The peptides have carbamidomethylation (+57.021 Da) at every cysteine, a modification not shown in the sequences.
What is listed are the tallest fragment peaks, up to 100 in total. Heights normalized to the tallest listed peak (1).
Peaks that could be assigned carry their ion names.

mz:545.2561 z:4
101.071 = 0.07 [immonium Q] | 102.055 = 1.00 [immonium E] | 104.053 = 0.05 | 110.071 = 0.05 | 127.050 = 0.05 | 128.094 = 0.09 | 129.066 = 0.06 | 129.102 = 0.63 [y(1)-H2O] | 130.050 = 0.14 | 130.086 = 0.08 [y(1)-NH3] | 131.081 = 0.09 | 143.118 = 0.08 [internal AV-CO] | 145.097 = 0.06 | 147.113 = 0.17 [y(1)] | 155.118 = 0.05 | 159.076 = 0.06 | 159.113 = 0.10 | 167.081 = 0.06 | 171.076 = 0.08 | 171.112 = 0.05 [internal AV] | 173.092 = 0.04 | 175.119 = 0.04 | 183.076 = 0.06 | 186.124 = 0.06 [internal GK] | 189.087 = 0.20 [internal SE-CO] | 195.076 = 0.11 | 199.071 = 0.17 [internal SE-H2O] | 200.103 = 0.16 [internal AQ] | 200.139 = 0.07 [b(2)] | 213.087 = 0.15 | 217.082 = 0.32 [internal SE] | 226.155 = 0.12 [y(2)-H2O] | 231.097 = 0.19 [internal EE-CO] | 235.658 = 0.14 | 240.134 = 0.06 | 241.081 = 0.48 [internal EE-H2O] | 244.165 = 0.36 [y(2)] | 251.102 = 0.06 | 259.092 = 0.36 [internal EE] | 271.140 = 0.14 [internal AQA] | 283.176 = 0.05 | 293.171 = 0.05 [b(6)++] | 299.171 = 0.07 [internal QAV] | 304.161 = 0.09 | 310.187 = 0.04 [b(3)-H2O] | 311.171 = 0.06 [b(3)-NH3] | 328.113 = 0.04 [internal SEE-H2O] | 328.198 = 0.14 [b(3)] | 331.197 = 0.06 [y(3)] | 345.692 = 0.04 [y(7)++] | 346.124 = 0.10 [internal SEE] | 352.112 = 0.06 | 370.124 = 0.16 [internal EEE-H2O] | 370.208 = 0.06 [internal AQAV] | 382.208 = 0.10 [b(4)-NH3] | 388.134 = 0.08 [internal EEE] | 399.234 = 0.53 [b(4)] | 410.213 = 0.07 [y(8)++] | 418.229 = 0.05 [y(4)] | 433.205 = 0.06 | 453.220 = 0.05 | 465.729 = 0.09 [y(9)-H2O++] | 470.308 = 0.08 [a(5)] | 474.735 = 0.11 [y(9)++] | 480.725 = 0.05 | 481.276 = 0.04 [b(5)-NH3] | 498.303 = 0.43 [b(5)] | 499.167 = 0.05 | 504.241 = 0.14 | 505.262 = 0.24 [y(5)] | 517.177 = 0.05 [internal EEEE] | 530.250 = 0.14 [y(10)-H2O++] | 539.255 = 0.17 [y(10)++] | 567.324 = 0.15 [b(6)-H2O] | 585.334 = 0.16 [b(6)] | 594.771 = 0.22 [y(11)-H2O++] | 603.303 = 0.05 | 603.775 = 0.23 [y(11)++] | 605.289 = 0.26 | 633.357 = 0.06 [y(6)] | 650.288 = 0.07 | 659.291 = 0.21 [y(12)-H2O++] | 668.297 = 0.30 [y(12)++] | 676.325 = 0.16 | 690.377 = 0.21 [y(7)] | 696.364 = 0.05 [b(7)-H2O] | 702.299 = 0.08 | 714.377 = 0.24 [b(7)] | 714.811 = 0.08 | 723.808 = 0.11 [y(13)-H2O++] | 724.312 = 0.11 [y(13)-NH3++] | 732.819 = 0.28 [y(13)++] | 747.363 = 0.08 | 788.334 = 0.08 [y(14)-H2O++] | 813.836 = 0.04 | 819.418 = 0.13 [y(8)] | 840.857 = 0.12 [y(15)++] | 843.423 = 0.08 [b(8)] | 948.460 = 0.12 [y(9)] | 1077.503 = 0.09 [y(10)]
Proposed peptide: KAQAVSEEEEEEEGKSSSPK (0.99)
Modified residues: none
Precursor mass error: -0.9 ppm
Organism: Homo sapiens
Measured neutral mass: 2176.995 Da
Order not fixed by the main ion series: K1-A2

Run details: Species of origin: Homo sapiens. The sample: method: strong cation exchange fractionation; extract: strong cation exchange peptide fraction; fraction: SCX fraction 4. Proteins were subjected to digestion with trypsin. Precursor fragmentation: HCD.